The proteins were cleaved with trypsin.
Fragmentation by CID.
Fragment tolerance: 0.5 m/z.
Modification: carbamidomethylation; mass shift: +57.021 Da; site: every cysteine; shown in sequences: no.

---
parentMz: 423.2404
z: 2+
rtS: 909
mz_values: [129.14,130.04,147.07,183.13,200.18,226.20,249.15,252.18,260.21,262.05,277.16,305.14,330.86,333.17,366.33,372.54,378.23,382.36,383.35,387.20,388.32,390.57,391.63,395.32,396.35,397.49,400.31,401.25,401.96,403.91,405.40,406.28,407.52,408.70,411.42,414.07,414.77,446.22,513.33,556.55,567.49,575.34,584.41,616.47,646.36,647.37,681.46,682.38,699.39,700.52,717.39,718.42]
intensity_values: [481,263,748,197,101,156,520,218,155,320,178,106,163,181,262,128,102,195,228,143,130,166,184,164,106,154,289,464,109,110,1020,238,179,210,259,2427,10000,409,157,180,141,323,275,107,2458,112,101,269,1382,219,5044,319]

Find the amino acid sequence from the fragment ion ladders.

Charge 2+ and m/z 423.2404 put the neutral mass of the precursor at 844.466 Da.

The y ions, taken from the C-terminus, build up from water plus a proton (19.018):
y1 147.07: +128.05 = K/Q
y2 262.05: +114.98 = D
y4 446.22: +184.17 = a gap (could be A + L/I, or P + S, in either order)
y5 575.34: +129.12 = E
y6 646.36: +71.02 = A
y7 717.39: +71.03 = A
Last y ion to whole peptide (MH+): 128.08 = K/Q

b series, read from the N-terminus, beginning at a proton (1.007):
b ion 400.31: +399.30 = a gap, left open
b ion 584.41: +184.10 = a gap (could be A + L/I, or P + S, in either order)
b ion 699.39: +114.98 = D
Delta mass, final b ion to full peptide (MH+ minus water): 128.07 = K/Q

What the steps support is (K/Q)AAE[184.10]D(K/Q); they leave the rest open.

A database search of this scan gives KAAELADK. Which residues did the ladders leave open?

184.10: LA, 184.121 by calculation
The peptide's calculated mass is 844.465 Da.

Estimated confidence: 0.99
Peak identities: {"y1": 147.07, "y2": 262.05, "y4": 446.22, "y5": 575.34, "y6": 646.36, "y7": 717.39, "b4": 400.31, "b6": 584.41, "b7": 699.39, "y1-H2O": 129.14, "b4-NH3": 383.35, "b7-NH3": 682.38, "precursor-H2O++": 414.07, "y6 isotope": 647.37, "b7 isotope": 700.52, "y7 isotope": 718.42}